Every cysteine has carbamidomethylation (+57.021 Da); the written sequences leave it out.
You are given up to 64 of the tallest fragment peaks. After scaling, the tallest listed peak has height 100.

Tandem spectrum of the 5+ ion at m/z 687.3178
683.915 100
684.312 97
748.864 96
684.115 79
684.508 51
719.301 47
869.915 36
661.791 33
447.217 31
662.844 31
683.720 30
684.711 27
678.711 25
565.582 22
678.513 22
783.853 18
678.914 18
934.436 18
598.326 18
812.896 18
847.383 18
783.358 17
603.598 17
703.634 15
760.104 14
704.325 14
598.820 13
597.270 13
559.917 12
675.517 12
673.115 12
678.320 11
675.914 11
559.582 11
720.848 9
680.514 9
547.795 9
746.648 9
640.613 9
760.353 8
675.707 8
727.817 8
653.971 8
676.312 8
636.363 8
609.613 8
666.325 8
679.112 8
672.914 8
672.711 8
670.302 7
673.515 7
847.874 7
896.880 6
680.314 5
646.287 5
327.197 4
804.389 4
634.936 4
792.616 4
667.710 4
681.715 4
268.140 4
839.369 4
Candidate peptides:
* (-17.03)-QRQPREDGNEEDKENQGDETQGQQPPQRR (probable, 90%)
Mods: cyclisation to pyroglutamate on the N-terminus | Calculated mass: 3431.5435 Da | Precursor mass error: +2.7 ppm | Intensity explained: 70% | Order taken from the database: Q1-R2, Q3-D7, G8-E10, G17-D18, Q21-Q24, P25-R29
Annotation: 268.14 b(2), 327.20 y(5)^2, 447.22 b(7)^2, 547.80 y(9)^2, 565.58 b(14)^3, 597.27 b(10)^2, 598.33 y(10)^2, 603.60 b(15)^3, 636.36 y(5)-NH3, 646.29 b(16)^3, 661.79 b(11)^2, 662.84 y(11)^2, 683.72 p-H2O^5, 683.92 p-NH3^5, 684.12 p-NH3^5 M+1, 684.31 p-NH3^5 M+2, 684.51 p-NH3^5 M+3, 703.63 b(18)^3, 719.30 b(12)^2, 746.65 b(19)^3, 748.86 y(13)^2, 783.36 b(13)^2, 804.39 y(14)-NH3^2, 812.90 y(14)^2, 839.37 b(14)-NH3^2, 847.38 y(22)^3, 847.87 b(14)^2, 869.92 y(15)^2, 934.44 y(16)^2

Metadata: Origin (species): Homo sapiens. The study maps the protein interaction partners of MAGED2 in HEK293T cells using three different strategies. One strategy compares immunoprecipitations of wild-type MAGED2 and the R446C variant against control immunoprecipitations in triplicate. The sample: strain: HEK293T; material: cells. Proteolysis was carried out with trypsin. Fragment ions were generated by HCD.